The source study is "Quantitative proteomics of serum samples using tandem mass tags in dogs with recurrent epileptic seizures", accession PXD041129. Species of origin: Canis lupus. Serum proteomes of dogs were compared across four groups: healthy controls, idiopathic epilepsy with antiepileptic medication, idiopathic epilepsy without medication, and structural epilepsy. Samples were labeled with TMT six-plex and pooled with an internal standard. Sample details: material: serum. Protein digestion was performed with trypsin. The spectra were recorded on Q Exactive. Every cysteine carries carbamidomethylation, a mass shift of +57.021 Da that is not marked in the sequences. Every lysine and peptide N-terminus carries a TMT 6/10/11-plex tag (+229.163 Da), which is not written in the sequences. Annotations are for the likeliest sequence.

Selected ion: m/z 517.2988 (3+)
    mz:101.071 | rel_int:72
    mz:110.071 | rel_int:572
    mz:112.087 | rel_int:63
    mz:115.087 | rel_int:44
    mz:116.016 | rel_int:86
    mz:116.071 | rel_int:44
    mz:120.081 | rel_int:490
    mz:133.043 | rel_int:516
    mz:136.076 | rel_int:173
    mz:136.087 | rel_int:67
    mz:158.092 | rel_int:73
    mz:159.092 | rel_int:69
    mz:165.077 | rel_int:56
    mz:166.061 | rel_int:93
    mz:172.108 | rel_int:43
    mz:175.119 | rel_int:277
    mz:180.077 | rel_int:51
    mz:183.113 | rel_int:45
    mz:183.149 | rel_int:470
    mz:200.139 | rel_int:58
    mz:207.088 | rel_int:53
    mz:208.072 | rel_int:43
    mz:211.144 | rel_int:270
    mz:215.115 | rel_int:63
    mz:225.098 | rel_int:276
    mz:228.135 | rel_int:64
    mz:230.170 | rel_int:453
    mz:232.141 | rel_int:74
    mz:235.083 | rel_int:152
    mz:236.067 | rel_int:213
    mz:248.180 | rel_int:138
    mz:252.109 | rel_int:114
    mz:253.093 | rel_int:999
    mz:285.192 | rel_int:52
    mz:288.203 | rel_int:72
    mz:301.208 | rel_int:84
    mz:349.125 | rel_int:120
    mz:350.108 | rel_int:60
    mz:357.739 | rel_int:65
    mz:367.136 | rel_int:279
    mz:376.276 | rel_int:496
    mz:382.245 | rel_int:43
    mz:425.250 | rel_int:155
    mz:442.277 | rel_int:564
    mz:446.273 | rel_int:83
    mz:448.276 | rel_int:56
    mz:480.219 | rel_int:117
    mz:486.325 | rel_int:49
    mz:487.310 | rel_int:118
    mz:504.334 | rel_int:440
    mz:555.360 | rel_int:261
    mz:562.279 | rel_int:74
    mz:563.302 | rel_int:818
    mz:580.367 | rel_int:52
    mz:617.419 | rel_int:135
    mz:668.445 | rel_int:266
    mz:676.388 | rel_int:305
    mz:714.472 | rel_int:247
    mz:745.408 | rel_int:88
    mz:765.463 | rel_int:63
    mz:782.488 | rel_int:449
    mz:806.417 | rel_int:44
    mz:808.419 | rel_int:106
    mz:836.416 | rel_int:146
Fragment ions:
563.302  b3
133.043  Imm-C(cam)
376.276  y1
120.081  Imm-F
230.170  cleaved tag
504.334  y2
676.388  b4
714.472  y4
836.416  b5
617.419  y3
487.310  y2-NH3
808.419  a5
301.208  b1
101.071  Imm-Q
357.739  y4²⁺
448.276  b2
486.325  y2-H2O
First choice: AFDLCPLQK
Confidence: very strong, 99%
Alternatives: nothing close
Mods: only the fixed ones; Error: +0.4 ppm; Intensity explained: 38%; Backbone bonds with an ion: 8 of 8; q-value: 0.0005; Protein match: Complement C5 (C5, A0A8I3NVC1); Residues: 1155-1163; Organism: Canis lupus; Precursor neutral mass: 1548.875 Da